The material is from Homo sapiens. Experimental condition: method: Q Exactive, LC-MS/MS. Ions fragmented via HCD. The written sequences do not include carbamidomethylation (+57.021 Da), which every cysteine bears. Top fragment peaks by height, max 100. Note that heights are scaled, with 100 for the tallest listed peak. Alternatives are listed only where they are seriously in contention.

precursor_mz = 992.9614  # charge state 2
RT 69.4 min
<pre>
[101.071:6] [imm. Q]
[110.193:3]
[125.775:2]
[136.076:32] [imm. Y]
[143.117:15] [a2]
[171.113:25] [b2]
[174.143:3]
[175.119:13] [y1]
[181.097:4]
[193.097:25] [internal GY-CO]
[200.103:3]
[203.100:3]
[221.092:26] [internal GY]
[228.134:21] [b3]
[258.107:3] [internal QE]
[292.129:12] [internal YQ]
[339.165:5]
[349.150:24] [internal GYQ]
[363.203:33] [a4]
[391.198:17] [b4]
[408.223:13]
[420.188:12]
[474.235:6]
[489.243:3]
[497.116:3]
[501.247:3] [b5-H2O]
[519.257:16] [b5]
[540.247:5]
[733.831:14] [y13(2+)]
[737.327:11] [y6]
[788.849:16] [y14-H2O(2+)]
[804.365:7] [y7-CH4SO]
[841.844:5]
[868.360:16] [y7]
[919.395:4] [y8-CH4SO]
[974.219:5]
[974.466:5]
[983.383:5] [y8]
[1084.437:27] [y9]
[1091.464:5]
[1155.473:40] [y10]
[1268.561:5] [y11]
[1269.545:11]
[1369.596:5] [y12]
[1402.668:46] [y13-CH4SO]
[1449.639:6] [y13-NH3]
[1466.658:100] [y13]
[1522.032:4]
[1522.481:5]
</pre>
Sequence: AVGYQPTLATDMGTM(+15.99)QER
Confidence in the match: strong, 95%
Also possible: none close
Mods: oxidation on M15 | Calculated monoisotopic mass: 1983.9030 Da | Mass error: +2.6 ppm | Explained intensity: 85% | Bond coverage: 12 of 17 | Taxon: Homo sapiens | Observed mass: 1983.908 Da